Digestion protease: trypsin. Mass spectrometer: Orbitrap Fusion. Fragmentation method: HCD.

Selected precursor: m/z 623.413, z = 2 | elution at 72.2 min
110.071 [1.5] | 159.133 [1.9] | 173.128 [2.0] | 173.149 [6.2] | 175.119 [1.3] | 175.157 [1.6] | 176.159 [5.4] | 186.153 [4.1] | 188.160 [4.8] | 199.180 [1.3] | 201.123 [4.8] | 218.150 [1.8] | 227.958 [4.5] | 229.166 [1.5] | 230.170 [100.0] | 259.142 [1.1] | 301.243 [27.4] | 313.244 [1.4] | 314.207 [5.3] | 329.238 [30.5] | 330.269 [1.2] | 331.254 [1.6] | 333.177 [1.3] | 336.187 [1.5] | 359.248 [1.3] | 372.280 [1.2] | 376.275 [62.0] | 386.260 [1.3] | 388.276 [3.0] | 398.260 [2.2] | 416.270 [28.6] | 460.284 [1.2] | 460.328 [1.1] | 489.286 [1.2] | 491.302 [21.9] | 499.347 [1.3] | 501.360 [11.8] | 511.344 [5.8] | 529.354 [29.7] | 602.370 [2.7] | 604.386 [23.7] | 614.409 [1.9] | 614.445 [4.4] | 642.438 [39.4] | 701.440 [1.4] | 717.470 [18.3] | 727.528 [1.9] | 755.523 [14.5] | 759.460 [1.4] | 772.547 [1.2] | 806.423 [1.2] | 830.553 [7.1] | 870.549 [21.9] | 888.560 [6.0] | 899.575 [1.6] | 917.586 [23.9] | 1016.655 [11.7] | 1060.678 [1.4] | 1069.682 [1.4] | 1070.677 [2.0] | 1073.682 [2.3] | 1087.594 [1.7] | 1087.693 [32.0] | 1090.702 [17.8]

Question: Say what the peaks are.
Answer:
* 376.275 = y(1)
* 491.302 = y(2)
* 604.386 = y(3)
* 717.470 = y(4)
* 830.553 = y(5)
* 917.586 = y(6)
* 329.238 = b(1)
* 416.270 = b(2)
* 529.354 = b(3)
* 642.438 = b(4)
* 755.523 = b(5)
* 870.549 = b(6)
* 359.248 = y(1)-NH3
* 899.575 = y(6)-H2O
* 398.260 = b(2)-H2O
* 511.344 = b(3)-H2O
* 301.243 = a(1)
* 388.276 = a(2)
* 501.360 = a(3)
* 614.445 = a(4)
* 727.528 = a(5)
* 614.409 = prec-H2O(2+)
* 173.128 = internal SL-CO
* 201.123 = internal SL
* 314.207 = internal SLL
* 230.170 = cleaved tag

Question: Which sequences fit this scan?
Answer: (+229.16)-VSLLIDK(+229.16)
Match probability: 99%

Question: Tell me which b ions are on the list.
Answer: b1, b2, b3, b4, b5 and b6.